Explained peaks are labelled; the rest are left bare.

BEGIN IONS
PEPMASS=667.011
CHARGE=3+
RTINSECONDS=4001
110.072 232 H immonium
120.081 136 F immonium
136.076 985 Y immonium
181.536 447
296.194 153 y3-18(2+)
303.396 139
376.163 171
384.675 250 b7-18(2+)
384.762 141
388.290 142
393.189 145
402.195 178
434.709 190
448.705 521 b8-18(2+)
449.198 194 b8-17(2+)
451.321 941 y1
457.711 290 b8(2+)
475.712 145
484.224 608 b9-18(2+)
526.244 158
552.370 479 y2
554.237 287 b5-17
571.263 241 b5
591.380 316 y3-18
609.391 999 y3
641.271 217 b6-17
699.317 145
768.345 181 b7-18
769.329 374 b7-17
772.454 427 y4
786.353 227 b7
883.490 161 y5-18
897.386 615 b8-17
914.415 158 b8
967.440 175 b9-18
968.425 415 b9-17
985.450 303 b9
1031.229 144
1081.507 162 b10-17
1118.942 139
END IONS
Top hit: QGTFHSQQALEYGTK[TMTpro] - 99%
Molecular formula: C82[13C]7H136N22[15N]2O28 | Monoisotopic mass: 1998.0131 Da | Intensity explained: 81% | Cleavages seen: 8 of 14 | Taxon: Mus musculus | Neutral mass: 1998.011 Da

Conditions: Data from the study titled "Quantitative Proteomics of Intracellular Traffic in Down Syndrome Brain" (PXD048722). Derived from Mus musculus. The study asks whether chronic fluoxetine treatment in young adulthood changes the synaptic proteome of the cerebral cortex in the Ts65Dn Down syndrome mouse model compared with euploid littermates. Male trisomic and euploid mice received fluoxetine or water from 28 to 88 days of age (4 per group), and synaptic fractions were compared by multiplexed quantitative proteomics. Proteins were subjected to digestion with trypsin. Mass spectrometer: Orbitrap Fusion.